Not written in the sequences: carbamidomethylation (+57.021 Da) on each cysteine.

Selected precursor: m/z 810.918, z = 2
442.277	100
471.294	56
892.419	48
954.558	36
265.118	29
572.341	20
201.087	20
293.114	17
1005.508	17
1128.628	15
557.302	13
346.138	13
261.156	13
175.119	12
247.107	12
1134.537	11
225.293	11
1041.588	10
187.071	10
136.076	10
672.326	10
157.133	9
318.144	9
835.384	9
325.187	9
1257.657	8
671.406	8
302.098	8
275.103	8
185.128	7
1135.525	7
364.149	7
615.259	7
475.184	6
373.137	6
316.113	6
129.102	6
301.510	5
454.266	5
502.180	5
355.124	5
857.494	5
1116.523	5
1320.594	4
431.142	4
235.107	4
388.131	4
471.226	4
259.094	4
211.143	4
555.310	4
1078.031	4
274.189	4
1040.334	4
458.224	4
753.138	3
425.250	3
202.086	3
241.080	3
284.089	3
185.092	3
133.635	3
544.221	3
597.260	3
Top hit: EYAESSPSVVTPLNK
Probability correct: 90%
Mods: none; Matched intensity: 40%; Bonds covered: 10 of 14; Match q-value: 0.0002; Source protein: Fumarate hydratase class II (fumC, A0ABY6IBB9); Species: Streptomyces peucetius; Observed mass: 1619.821 Da; Order taken from the database: E1-Y2, S8-V9, P12-L13, N14-K15
Peak assignments:
129.10,y(1)-18
136.08,immonium Y
261.16,y(2)
265.12,a(2)
275.10,b(2)-18
293.11,b(2)
325.19,internal PLN
346.14,b(3)-18
364.15,b(3)
454.27,y(4)-17
471.29,y(4)
475.18,b(4)-18
555.31,y(5)-17
572.34,y(5)
671.41,y(6)
857.49,y(8)
954.56,y(9)
1041.59,y(10)
1128.63,y(11)
1257.66,y(12)
Apparently also in the isolation window: IADGEELGYDDPAVR, 2+, precursor 810.38. Ions: y(1) 175.12, b(2) 185.13, y(2) 274.19, y(4) 442.28, y(5) 557.30, b(6) 615.26, y(6) 672.33, y(10) 1134.54, y(12) 1320.59

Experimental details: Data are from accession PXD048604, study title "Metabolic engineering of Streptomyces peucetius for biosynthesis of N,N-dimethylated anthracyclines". The sample analysed here came from Streptomyces peucetius subsp. caesius. Cleaved with trypsin. Peptides were fragmented with HCD and the spectra were recorded on Q Exactive HF.